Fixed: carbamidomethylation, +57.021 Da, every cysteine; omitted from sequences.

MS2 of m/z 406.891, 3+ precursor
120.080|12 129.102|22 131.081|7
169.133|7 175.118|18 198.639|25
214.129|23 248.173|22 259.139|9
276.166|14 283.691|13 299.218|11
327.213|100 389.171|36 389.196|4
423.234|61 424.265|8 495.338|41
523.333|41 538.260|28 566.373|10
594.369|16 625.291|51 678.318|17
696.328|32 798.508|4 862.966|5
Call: GRLPVASDFTR
Confidence: 0.99
Could also be: none close
Mods: none | Formula: C53H87N17O16 | Intensity explained: 78% | Precursor neutral mass: 1217.651 Da | Residues whose order the peaks leave open: G1-R2
What each peak is: 120.080: imm F, 175.118: y(1), 214.129: b(2), 259.139: y(2)-NH3, 276.166: y(2), 299.218: a(3), 327.213: b(3), 389.196: y(7)-H2O^2+, 423.234: y(3), 424.265: b(4), 495.338: a(5), 523.333: b(5), 538.260: y(4), 566.373: a(6), 594.369: b(6), 625.291: y(5), 678.318: y(6)-H2O, 696.328: y(6)

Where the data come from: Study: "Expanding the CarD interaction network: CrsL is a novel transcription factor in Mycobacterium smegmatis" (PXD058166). Biological source: Mycolicibacterium smegmatis. Recorded for this sample: material: cells; genotype: wild type (untagged); time: stationary phase (24 h); medium: Middlebrook 7H9 with 0.2% glycerol and 0.05% Tween 80; extract: anti-FLAG immunoprecipitation eluate. Peptides were generated by digestion with trypsin. Run on Orbitrap Fusion Lumos, fragmented with HCD.